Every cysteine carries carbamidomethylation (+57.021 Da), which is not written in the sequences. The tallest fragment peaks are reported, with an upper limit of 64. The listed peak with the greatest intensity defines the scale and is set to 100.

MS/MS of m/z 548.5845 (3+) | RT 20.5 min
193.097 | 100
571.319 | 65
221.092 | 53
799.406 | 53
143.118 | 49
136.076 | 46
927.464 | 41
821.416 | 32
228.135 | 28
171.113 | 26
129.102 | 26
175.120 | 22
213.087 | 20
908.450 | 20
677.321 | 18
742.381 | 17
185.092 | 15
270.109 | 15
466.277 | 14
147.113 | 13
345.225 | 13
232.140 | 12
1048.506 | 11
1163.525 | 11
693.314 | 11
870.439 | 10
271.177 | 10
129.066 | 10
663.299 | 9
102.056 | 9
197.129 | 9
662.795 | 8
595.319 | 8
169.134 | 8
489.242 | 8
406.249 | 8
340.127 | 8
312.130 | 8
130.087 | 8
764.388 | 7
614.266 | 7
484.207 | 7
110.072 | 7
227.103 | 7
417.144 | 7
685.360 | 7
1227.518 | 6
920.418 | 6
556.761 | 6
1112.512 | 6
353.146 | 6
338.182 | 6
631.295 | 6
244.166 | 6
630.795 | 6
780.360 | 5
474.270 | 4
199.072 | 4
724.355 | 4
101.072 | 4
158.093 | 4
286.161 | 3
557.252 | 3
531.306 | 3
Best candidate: GYVPDGM[Oxidation]SPEEYRK
P(correct): 99%
Modified residues: oxidation on M7; Share of listed intensity explained: 43%; Bonds covered: 10 of 13; Protein: Uncharacterized protein (PHATRDRAFT_50256, B7GDH0); Position in protein: 32-45; Observed mass: 1642.732 Da; Peptide ends: one end was not made by the enzyme
Fragment ions:
mz,ion
102.056,immonium E
129.102,y_1-H2O+
130.087,y_1-NH3+
136.076,immonium Y
147.113,y_1+
193.097,a_2+
221.092,b_2+
270.109,internal PDG
417.144,internal PDGM[Oxidation]
466.277,y_3+
556.761,y_9++
595.319,y_4+
614.266,y_10++
630.795,y_11-CH4SO++
631.295,y_11-CH4SO++ iso1
662.795,y_11++
663.299,y_11++ iso1
724.355,y_5+
821.416,y_6+
908.450,y_7+
1048.506,y_9-CH4SO+
1112.512,y_9+
1227.518,y_10+

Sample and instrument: Sample: Phaeodactylum tricornutum. Sample conditions: strain: Pt1 CCMP2561; material: cells; time: 7 days. The protease used was trypsin. These are HCD spectra acquired on Q Exactive HF.